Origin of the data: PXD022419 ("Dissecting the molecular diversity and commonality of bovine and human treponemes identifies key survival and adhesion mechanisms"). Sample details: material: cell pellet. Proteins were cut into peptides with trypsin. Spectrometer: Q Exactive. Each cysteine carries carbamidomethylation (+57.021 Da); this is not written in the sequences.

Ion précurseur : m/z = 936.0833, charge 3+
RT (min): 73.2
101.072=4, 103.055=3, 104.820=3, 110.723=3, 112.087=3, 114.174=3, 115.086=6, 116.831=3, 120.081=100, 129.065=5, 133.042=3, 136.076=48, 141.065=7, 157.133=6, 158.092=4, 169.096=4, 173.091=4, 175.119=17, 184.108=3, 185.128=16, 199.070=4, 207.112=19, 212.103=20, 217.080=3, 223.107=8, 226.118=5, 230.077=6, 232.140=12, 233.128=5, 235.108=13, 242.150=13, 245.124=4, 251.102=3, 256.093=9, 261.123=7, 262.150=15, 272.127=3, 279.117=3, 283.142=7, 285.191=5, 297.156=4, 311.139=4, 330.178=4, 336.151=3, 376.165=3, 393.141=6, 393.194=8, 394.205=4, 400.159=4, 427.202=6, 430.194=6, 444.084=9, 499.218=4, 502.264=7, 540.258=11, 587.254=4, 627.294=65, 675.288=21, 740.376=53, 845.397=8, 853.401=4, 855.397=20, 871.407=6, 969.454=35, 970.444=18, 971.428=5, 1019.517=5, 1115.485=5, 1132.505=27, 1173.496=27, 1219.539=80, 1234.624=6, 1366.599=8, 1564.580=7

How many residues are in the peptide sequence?
Number of residues: 26.

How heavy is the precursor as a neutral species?
Take the m/z, subtract 1.00728, multiply what remains by 3, and you get 2805.228 Da.

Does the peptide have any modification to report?
No modification to report.

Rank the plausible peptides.
IAGATEGTTSFMGTDFSYNDISFMSR
Conf.: 99%

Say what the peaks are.
ion	m/z
internal AG-28	101.072
Imm-R-17	112.087
Imm-F	120.081
internal AG	129.065
Imm-Y	136.076
a2	157.133
y1-17	158.092
internal AT	173.091
y1	175.119
b2	185.128
internal TD-18	199.070
internal SF-28	207.112
internal TD	217.080
internal SY-28	223.107
internal ND	230.077
internal SF	235.108
b3	242.150
y2-17	245.124
internal SY	251.102
y2	262.150
internal FM	279.117
y3-17	376.165
internal YND	393.141
y3	393.194
internal NDIS	430.194
y4	540.258
y5	627.294
y11-17^2+	675.288
y6	740.376
y7	855.397
b10-18	871.407
y8	969.454
y9-17	1115.485
y9	1132.505
y10	1219.539
y11	1366.599

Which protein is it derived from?
Outer membrane lipoprotein-sorting protein (FUT82_07070, A0AAE6ITR9, Treponema phagedenis), residues 113 to 138 (shared; other genes: 1).

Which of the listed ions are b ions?
b2 and b3.

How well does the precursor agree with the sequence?
Calculation gives m/z 936.0827, hence an error of +0.7 ppm.